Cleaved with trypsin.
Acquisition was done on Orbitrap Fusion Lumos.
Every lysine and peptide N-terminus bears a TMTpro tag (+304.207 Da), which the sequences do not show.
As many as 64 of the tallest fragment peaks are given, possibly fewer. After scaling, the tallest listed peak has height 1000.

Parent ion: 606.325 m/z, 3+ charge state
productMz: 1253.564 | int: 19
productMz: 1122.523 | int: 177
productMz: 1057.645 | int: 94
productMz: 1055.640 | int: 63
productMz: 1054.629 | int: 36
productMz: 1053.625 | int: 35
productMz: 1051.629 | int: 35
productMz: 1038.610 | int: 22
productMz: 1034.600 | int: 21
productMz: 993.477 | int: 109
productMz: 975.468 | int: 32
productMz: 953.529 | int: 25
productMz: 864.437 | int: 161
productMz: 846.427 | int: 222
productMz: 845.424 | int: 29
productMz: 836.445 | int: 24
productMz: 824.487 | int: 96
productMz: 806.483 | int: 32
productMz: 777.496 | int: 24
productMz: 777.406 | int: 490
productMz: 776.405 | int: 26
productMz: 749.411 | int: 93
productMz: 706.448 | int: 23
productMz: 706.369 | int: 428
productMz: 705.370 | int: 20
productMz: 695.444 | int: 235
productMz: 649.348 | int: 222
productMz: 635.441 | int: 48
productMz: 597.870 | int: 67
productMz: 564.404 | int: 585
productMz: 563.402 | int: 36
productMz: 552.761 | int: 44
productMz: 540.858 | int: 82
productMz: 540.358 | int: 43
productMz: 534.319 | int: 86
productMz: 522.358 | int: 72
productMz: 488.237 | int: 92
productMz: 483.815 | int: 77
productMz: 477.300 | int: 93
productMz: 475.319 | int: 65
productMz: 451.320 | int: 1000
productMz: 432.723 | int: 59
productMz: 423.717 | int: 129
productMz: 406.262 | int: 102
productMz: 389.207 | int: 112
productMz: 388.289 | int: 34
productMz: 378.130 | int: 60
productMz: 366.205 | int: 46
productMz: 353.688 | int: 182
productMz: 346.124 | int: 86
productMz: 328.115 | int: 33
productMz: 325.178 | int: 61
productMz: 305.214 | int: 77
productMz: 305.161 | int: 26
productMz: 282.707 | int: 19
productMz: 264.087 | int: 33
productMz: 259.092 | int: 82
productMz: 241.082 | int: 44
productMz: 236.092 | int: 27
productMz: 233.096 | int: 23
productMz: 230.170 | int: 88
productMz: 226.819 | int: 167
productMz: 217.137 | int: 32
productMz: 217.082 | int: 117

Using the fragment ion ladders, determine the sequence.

The precursor's neutral mass is 1815.953 Da, given m/z 606.325 and charge 3+.

Take water plus a proton (19.018) as the start and read the y series from the C-terminus:
y1 451.320: +432.302 = K(+304.21)
y2 564.404: +113.084 = L/I
y3 695.444: +131.040 = M
y4 824.487: +129.043 = E
y5 953.529: +129.042 = E
Delta (MH+ - last y): 863.43 = residues left unassigned

The b ions, taken from the N-terminus, build up from a proton (1.007):
b1 406.262: +405.255 = T with the terminal +304.21
b2 477.300: +71.038 = A
b3 534.319: +57.019 = G
b4 649.348: +115.029 = D
b5 706.369: +57.021 = G
b6 777.406: +71.037 = A
b7 864.437: +87.031 = S
b8 993.477: +129.040 = E
b9 1122.523: +129.046 = E
b10 1253.564: +131.041 = M
Subtract the last b ion from the whole peptide (MH+, less water): 545.39 = a mass that would fit K(+304.21) + L/I

Answer: the peptide is TAGDGASEEMLK, with calculated mass 1815.953 Da. These steps cannot tell L from I.

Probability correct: 0.99
Labelled peaks:
217.082 internal SE
241.082 internal EE-H2O
259.092 internal EE
282.707 y2(2+)
305.214 intact tag
328.115 internal SEE-H2O
346.124 internal SEE
406.262 b1
451.320 y1
477.300 b2
534.319 b3
564.404 y2
649.348 b4
695.444 y3
706.369 b5
749.411 a6
777.406 b6
806.483 y4-H2O
824.487 y4
836.445 a7
846.427 b7-H2O
864.437 b7
953.529 y5
975.468 b8-H2O
993.477 b8
1122.523 b9
1253.564 b10